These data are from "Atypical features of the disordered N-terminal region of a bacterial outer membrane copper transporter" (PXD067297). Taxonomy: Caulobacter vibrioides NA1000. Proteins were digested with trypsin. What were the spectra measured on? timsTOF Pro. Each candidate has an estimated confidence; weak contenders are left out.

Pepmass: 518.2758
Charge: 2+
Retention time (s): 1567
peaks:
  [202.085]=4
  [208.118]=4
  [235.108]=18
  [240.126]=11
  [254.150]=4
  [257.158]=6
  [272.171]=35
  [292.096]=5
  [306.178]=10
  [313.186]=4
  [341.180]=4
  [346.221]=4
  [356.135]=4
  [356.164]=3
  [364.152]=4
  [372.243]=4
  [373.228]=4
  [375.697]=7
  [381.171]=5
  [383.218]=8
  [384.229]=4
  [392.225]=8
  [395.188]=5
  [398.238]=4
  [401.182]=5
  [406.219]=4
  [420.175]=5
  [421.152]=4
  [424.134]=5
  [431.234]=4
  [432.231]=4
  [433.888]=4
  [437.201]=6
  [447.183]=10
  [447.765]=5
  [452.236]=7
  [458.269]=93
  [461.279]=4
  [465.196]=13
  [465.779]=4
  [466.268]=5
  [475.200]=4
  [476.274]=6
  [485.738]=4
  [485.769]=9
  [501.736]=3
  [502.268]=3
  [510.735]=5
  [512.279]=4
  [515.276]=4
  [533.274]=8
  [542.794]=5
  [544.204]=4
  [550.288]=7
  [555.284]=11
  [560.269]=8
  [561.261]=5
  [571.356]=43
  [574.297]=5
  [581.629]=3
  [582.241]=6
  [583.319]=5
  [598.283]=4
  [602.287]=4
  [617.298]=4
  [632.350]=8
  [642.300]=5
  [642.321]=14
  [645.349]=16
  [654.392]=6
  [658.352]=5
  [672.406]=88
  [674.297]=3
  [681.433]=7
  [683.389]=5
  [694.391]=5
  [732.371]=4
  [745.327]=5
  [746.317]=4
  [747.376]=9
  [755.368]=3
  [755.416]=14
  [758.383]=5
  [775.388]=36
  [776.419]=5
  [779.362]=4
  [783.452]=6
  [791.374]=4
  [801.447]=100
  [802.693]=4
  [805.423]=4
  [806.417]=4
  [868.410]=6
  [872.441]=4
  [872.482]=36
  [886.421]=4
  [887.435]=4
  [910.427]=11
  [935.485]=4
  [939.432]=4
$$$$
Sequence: YAETISVPR (99%)
Modified residues: none | Formula: C46H74N12O15 | Share of listed intensity explained: 49% | Protein match: TonB-dependent receptor (CCNA_00210, A0A0H3C4Q2)
Marked peaks: 801.447 y7; 458.269 y4; 672.406 y6; 571.356 y5; 872.482 y8; 272.171 y2; 235.108 b2; 465.196 b4; 447.183 b4-H2O; 560.269 b5-H2O; 392.225 y7-H2O(2+); 437.201 a4; 654.392 y6-H2O; 364.152 b3